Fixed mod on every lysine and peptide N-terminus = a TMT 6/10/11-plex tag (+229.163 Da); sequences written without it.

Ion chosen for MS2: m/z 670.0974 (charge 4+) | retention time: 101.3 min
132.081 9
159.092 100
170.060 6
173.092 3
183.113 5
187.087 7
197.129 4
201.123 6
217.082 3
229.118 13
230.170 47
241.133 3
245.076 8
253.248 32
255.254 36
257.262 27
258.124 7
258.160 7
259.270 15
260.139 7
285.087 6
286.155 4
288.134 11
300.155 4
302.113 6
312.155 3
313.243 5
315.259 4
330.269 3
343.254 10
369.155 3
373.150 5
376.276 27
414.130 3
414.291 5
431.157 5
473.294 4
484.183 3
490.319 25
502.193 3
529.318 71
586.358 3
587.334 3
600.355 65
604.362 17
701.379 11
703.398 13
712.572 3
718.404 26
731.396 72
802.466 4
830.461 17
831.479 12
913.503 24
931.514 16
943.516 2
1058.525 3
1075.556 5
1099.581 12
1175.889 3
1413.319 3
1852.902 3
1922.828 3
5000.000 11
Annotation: 376.276 is y1 +K, 490.319 is y2 +N, 604.362 is y3 +N, 718.404 is y4 +N, 1075.556 is y7 +DEI, 343.254 is b1 +L, 414.291 is b2 +A, 529.318 is b3 +D, 600.355 is b4 +A, 731.396 is b5 +M, 830.461 is b6 +V, 931.514 is b7 +T, 473.294 is y2-NH3, 587.334 is y3-NH3, 701.379 is y4-NH3, 1058.525 is y7-NH3, 913.503 is b7-H2O, 1099.581 is b8-H2O, 315.259 is a1, 703.398 is a5, 802.466 is a6, 183.113 is internal VT-H2O, 201.123 is internal VT, 217.082 is internal DE-CO, 229.118 is internal VE, 245.076 is internal DE, 258.124 is internal AW, 258.160 is internal WV-CO, 260.139 is internal TW-CO, 286.155 is internal WV, 288.134 is internal TW, 300.155 is internal VEA, 302.113 is internal WD, 373.150 is internal AWD, 431.157 is internal WDE, 502.193 is internal EAWD, 159.092 is immonium W, 230.170 is tag ion
Ranked matches:
1. LADAMVTWVEAWDEINNNK (99%)
Chemical formula: C114[13C]8H187N27[15N]2O36S
Theoretical neutral mass: 2676.3623 Da
Mass error: -0.7 ppm
Explained intensity: 76%
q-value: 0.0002
Residues the ladder does not order: W8-W12, D13-I15

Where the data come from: The analysed material came from Lathyrus oleraceus subsp. oleraceus. Recorded for this sample: material: seed protein isolate. Proteins were subjected to digestion with trypsin. Instrument | Q Exactive.